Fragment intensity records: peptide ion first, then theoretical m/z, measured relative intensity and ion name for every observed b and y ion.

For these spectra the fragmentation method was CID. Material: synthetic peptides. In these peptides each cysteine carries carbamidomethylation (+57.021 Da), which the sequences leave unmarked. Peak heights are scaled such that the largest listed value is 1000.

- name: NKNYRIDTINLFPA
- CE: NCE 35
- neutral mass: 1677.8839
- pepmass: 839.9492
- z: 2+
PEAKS
334.176,20 y3
616.823,20 b10++
673.365,150 b11++
676.353,20 b5
746.899,1000 b12++
775.435,10 y7
789.437,20 b6
795.425,80 b13++
904.464,50 b7
1118.595,80 b9
1232.638,20 b10
1345.722,70 b11
1492.791,180 b12

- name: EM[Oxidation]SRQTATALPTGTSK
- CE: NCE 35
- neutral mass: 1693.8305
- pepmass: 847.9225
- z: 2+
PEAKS
392.214,48 y4
590.314,952 y6
703.398,143 y7
774.436,95 y8
783.401,333 y15++
820.362,95 b7
875.483,95 y9
992.447,143 b9
1105.531,1000 b10
1303.631,48 b12

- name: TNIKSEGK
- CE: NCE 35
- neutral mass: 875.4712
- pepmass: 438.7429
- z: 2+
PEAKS
147.113,238 y1
204.134,524 y2
216.098,476 b2
274.656,95 y5++
329.182,238 b3
331.198,95 y6++
337.179,95 b6++
365.690,95 b7++
388.219,381 y7++
420.209,619 y4
457.277,143 b4
548.304,762 y5
661.388,667 y6
673.352,1000 b6
730.373,190 b7